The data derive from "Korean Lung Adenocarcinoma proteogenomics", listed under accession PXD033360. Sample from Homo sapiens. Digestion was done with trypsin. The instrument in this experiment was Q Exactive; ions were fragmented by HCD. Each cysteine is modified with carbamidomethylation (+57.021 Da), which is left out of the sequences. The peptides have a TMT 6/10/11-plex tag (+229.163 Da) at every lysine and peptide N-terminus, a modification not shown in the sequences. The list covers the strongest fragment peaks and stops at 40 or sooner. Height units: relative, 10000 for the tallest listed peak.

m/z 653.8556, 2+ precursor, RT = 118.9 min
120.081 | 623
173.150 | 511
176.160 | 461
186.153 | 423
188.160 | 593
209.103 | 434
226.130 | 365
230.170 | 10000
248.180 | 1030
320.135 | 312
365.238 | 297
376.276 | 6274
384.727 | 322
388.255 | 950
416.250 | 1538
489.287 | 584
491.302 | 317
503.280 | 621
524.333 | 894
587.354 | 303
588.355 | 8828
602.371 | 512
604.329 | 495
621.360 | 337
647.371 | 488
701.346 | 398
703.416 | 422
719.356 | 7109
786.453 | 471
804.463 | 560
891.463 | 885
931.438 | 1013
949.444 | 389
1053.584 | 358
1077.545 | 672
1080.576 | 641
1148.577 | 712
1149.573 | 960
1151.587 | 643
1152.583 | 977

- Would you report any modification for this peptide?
  No, there is none to report.

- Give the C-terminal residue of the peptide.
  Lysine, written K.

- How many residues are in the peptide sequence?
  Number of residues: 7.

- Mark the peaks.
  y1 = 376.28, y2 = 491.30, y3 = 588.36, y6 = 891.46, b1 = 416.25, b2 = 503.28, b3 = 604.33, b4 = 719.36, b6 = 931.44, b4-H2O = 701.35, a1 = 388.26, tag ion = 230.17

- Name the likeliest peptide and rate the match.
  1. WSTDPDK | 99%

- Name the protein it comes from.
  Tissue alpha-L-fucosidase (FUCA1, P04066), residues 432 to 438.

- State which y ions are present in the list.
  y1, y2, y3 and y6.